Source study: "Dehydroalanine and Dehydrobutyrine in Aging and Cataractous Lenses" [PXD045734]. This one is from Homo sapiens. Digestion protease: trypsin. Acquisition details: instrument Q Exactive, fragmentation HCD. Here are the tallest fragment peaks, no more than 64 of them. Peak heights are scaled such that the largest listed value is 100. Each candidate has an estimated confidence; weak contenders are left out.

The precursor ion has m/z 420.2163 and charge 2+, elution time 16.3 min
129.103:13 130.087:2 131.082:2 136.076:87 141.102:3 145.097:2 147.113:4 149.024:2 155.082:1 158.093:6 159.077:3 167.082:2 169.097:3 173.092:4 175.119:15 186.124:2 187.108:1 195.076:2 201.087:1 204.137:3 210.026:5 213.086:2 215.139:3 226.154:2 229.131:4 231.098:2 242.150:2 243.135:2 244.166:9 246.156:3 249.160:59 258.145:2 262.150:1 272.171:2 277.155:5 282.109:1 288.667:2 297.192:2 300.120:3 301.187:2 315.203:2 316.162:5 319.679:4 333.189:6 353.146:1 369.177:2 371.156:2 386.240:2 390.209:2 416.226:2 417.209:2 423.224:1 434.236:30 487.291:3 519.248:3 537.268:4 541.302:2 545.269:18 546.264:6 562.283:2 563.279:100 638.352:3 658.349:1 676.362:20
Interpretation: YIETSAR (very strong)
Modifications: none | Formula: C36H58N10O13 | Mass error: -0.5 ppm | Observed mass: 838.418 Da
Interpreted peaks: 563.279 [y5], 136.076 [immonium Y], 249.160 [a2], 434.236 [y4], 676.362 [y6], 545.269 [y5-H2O], 175.119 [y1], 333.189 [y3], 158.093 [y1-NH3], 277.155 [b2], 316.162 [y3-NH3], 229.131 [y2-NH3], 215.139 [int IE-CO], 159.077 [int SA], 246.156 [y2], 213.086 [int ET-H2O], 243.135 [int IE], 417.209 [y4-NH3], 131.082 [int SA-CO], 416.226 [y4-H2O], 231.098 [int ET], 658.349 [y6-H2O]